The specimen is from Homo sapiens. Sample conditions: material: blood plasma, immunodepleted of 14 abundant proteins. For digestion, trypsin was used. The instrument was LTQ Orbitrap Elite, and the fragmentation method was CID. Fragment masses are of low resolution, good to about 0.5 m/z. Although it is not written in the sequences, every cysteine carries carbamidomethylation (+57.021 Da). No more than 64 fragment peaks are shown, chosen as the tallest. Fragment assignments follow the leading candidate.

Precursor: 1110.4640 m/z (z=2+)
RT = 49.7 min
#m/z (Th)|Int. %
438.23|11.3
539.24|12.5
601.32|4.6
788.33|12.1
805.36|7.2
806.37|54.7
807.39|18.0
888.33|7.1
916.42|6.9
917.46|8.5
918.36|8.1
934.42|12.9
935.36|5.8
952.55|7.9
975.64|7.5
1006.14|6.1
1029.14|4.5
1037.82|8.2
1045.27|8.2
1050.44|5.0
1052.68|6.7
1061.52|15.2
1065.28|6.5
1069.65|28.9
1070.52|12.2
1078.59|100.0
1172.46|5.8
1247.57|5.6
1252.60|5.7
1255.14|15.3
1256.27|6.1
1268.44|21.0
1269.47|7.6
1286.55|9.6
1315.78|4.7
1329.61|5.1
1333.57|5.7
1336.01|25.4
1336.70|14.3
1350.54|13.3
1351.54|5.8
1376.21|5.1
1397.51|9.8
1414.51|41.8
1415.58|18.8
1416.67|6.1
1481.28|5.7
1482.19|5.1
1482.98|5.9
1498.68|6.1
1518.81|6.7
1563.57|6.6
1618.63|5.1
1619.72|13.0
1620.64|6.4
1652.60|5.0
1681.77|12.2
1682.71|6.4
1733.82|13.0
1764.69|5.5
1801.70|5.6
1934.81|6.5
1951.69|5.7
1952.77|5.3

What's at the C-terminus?
Lysine, written K.

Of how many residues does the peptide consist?
Length: 19 residues.

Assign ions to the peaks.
{"438.23": "y3", "539.24": "y4", "601.32": "b5", "788.33": "b7-NH3", "805.36": "b7", "806.37": "y7", "807.39": "y7 isotope", "916.42": "y8-H2O", "917.46": "y8-NH3", "934.42": "y8", "1045.27": "y18++", "1172.46": "b10", "1268.44": "b11-H2O or y11", "1286.55": "b11", "1397.51": "b12-NH3", "1414.51": "b12", "1415.58": "y12", "1416.67": "y12 isotope", "1619.72": "y14", "1620.64": "y14 isotope", "1681.77": "b15", "1682.71": "b15 isotope", "1733.82": "y15", "1764.69": "b16-H2O", "1934.81": "y17-NH3", "1951.69": "y17", "1952.77": "y17 isotope"}

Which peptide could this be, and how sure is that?
MHSMNGFM(+15.99)YGNQPGLTMCK - 99%

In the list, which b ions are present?
b5, b7, b10, b11, b12 and b15.